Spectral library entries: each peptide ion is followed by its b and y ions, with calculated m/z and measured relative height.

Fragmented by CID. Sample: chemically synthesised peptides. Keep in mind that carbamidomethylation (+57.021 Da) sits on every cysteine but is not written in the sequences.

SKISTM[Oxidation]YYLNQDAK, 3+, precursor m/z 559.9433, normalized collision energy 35
(165.113 1%) <b3(2+)> / (167.092 1%) <y3(2+)> / (216.134 14%) <b2> /
(218.150 7%) <y2> / (231.121 1%) <y4(2+)> / (259.153 1%) <b5(2+)> /
(288.143 5%) <y5(2+)> / (329.218 7%) <b3> / (332.670 12%) <b6(2+)> /
(333.177 12%) <y3> / (344.685 15%) <y6(2+)> / (414.202 9%) <b7(2+)> /
(416.250 4%) <b4> / (426.217 13%) <y7(2+)> / (461.235 11%) <y4> /
(495.734 52%) <b8(2+)> / (507.748 17%) <y8(2+)> / (517.298 6%) <b5> /
(552.276 38%) <b9(2+)> / (575.278 79%) <y5> / (581.266 5%) <y9(2+)> /
(609.297 8%) <b10(2+)> / (631.790 8%) <y10(2+)> / (664.333 14%) <b6> /
(673.326 5%) <b11(2+)> / (675.306 5%) <y11(2+)> / (688.362 100%) <y6> /
(730.840 18%) <b12(2+)> / (731.848 24%) <y12(2+)> / (766.359 12%) <b13(2+)> /
(795.895 2%) <y13(2+)> / (827.397 20%) <b7> / (851.426 16%) <y7> /
(990.460 18%) <b8> / (1014.489 9%) <y8> / (1103.544 3%) <b9> /
(1217.587 1%) <b10>

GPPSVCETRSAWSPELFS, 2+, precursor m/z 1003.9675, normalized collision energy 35
(339.166 1%) <b4> / (366.202 3%) <y3> / (438.235 4%) <b5> /
(492.732 1%) <b9(2+)> / (495.245 1%) <y4> / (536.248 1%) <b10(2+)> /
(590.293 1%) <y10(2+)> / (592.298 68%) <y5> / (598.265 4%) <b6> /
(664.806 3%) <b12(2+)> / (679.330 55%) <y6> / (705.338 2%) <y12(2+)> /
(708.322 5%) <b13(2+)> / (727.308 7%) <b7> / (756.849 2%) <b14(2+)> /
(785.354 4%) <y13(2+)> / (821.370 22%) <b15(2+)> / (828.356 5%) <b8> /
(834.888 3%) <y14(2+)> / (865.409 20%) <y7> / (877.912 84%) <b16(2+)> /
(878.404 84%) <y15(2+)> / (936.446 5%) <y8> / (984.457 14%) <b9> /
(1023.478 4%) <y9> / (1071.489 8%) <b10> / (1142.526 34%) <b11> /
(1179.579 6%) <y10> / (1280.627 8%) <y11> / (1328.605 100%) <b12> /
(1409.670 4%) <y12> / (1415.637 97%) <b13> / (1512.690 1%) <b14> /
(1569.700 7%) <y13> / (1641.733 2%) <b15> / (1668.769 1%) <y14> /
(1754.817 2%) <b16> / (1755.801 5%) <y15>

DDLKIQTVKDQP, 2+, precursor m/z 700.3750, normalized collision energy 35
(231.061 2%) <b2> / (244.129 5%) <y2> / (344.145 6%) <b3> /
(344.187 6%) <y6(2+)> / (357.195 1%) <b6(2+)> / (359.156 2%) <y3> /
(408.217 1%) <y7(2+)> / (457.253 2%) <b8(2+)> / (472.240 9%) <b4> /
(487.251 22%) <y4> / (521.301 2%) <b9(2+)> / (528.806 11%) <y9(2+)> /
(578.814 15%) <b10(2+)> / (585.324 100%) <b5> / (585.348 100%) <y10(2+)> /
(586.320 60%) <y5> / (642.843 82%) <b11(2+)> / (642.862 82%) <y11(2+)> /
(687.367 12%) <y6> / (713.383 8%) <b6> / (814.430 9%) <b7> /
(815.426 15%) <y7> / (913.499 26%) <b8> / (928.510 24%) <y8> /
(1041.594 6%) <b9> / (1056.605 3%) <y9> / (1156.621 18%) <b10> /
(1169.689 1%) <y10> / (1284.679 6%) <b11> / (1284.716 6%) <y11>

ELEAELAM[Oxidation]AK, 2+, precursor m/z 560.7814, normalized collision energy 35
(218.150 13%) <y2> / (243.134 9%) <b2> / (275.157 1%) <y5(2+)> /
(339.678 1%) <y6(2+)> / (365.185 53%) <y3> / (372.177 8%) <b3> /
(375.197 1%) <y7(2+)> / (436.222 97%) <y4> / (439.718 9%) <y8(2+)> /
(443.214 5%) <b4> / (496.260 4%) <y9(2+)> / (549.307 100%) <y5> /
(572.256 4%) <b5> / (678.349 63%) <y6> / (685.340 14%) <b6> /
(749.386 48%) <y7> / (756.377 14%) <b7> / (878.429 34%) <y8> /
(903.413 5%) <b8> / (974.450 4%) <b9> / (991.513 1%) <y9>

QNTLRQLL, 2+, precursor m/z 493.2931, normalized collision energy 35
(132.102 1%) <y1> / (243.109 10%) <b2> / (245.186 10%) <y2> /
(265.176 1%) <y4(2+)> / (307.174 1%) <b5(2+)> / (321.719 1%) <y5(2+)> /
(344.156 4%) <b3> / (371.204 15%) <b6(2+)> / (372.242 5%) <y6(2+)> /
(373.245 6%) <y3> / (427.746 100%) <b7(2+)> / (429.264 4%) <y7(2+)> /
(457.241 3%) <b4> / (529.346 37%) <y4> / (613.342 10%) <b5> /
(642.430 15%) <y5> / (741.400 10%) <b6> / (743.477 26%) <y6> /
(854.484 5%) <b7> / (857.520 2%) <y7>

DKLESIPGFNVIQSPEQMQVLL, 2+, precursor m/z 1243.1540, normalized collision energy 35
(357.213 1%) <b3> / (472.313 2%) <y4> / (486.256 4%) <b4> /
(573.288 4%) <b5> / (603.353 1%) <y5> / (657.359 1%) <b12(2+)> /
(686.372 66%) <b6> / (721.388 1%) <b13(2+)> / (731.412 2%) <y6> /
(783.425 5%) <b7> / (813.430 1%) <b15(2+)> / (840.446 2%) <b8> /
(860.455 1%) <y7> / (957.507 27%) <y8> / (987.515 13%) <b9> /
(1007.501 2%) <b18(2+)> / (1044.539 30%) <y9> / (1071.530 8%) <b19(2+)> /
(1101.557 7%) <b10> / (1121.065 49%) <b20(2+)> / (1172.598 25%) <y10> /
(1185.641 2%) <y21(2+)> / (1200.626 27%) <b11> / (1285.682 16%) <y11> /
(1313.710 31%) <b12> / (1384.750 3%) <y12> / (1441.769 44%) <b13> /
(1498.793 11%) <y13> / (1528.801 29%) <b14> / (1625.853 1%) <b15> /
(1645.862 1%) <y14> / (1702.883 2%) <y15> / (1754.896 4%) <b16> /
(1799.936 100%) <y16> / (1882.954 3%) <b17> / (1913.020 3%) <y17> /
(2000.052 2%) <y18>

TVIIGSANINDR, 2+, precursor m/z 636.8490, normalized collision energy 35
(175.119 1%) <y1> / (201.123 11%) <b2> / (290.146 3%) <y2> /
(314.207 31%) <b3> / (351.680 1%) <y6(2+)> / (395.196 1%) <y7(2+)> /
(404.189 13%) <y3> / (427.292 18%) <b4> / (480.249 15%) <y9(2+)> /
(484.313 8%) <b5> / (517.273 6%) <y4> / (536.791 68%) <y10(2+)> /
(571.345 9%) <b6> / (586.325 2%) <y11(2+)> / (631.316 13%) <y5> /
(642.382 1%) <b7> / (702.353 17%) <y6> / (756.425 5%) <b8> /
(789.385 27%) <y7> / (846.406 100%) <y8> / (869.509 11%) <b9> /
(959.490 44%) <y9> / (983.552 4%) <b10> / (1072.575 17%) <y10> /
(1098.579 2%) <b11> / (1171.643 1%) <y11>

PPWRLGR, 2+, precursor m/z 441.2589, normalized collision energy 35
(175.119 14%) <y1> / (195.113 2%) <b2> / (232.140 3%) <y2> /
(251.166 1%) <y4(2+)> / (269.150 1%) <b4(2+)> / (325.692 1%) <b5(2+)> /
(344.206 16%) <y5(2+)> / (345.224 12%) <y3> / (354.203 3%) <b6(2+)> /
(381.192 2%) <b3> / (392.732 100%) <y6(2+)> / (501.326 3%) <y4> /
(537.293 4%) <b4> / (650.377 2%) <b5> / (687.405 6%) <y5> /
(707.399 14%) <b6> / (784.458 12%) <y6>